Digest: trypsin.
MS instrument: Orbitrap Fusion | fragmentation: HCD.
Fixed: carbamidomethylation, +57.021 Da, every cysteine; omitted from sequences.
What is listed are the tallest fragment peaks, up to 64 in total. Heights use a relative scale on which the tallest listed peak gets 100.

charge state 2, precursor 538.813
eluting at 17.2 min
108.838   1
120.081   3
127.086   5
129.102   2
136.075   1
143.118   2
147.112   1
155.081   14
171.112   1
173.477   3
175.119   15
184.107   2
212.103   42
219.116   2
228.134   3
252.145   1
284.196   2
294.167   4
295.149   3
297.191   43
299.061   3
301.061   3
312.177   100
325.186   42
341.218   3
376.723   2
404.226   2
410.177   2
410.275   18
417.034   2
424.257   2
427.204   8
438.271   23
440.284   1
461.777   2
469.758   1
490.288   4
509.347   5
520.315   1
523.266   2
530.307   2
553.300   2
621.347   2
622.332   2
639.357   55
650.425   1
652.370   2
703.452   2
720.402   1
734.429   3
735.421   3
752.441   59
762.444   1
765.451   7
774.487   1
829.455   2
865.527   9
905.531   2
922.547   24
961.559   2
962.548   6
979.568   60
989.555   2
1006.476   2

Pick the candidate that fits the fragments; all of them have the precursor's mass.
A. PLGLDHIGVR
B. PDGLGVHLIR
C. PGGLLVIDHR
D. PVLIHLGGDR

Best fit: C
How many b and y ions does each candidate match? 3 for A, 3 for B, 17 for C and 3 for D.

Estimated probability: 99%
Assignments:
y1: 175.119
y2: 312.177
y3: 427.204
y5: 639.357
y6: 752.441
y6^2+: 376.723
y7: 865.527
y8: 922.547
y8^2+: 461.777
y9: 979.568
y9^2+: 490.288
b2: 155.081
b3: 212.103
b4: 325.186
b5: 438.271
b7: 650.425
b8: 765.451
y2-H2O: 294.167
y2-NH3: 295.149
y3-NH3: 410.177
y4-NH3: 523.266
y5-H2O: 621.347
y5-NH3: 622.332
y6-H2O: 734.429
y6-NH3: 735.421
y7-H2O^2+: 424.257
y9-H2O: 961.559
y9-NH3: 962.548
a2: 127.086
a3: 184.107
a4: 297.191
a5: 410.275
int. GL-CO: 143.118
int. GL: 171.112
int. GGL: 228.134
int. GLL: 284.196
int. GGLL: 341.218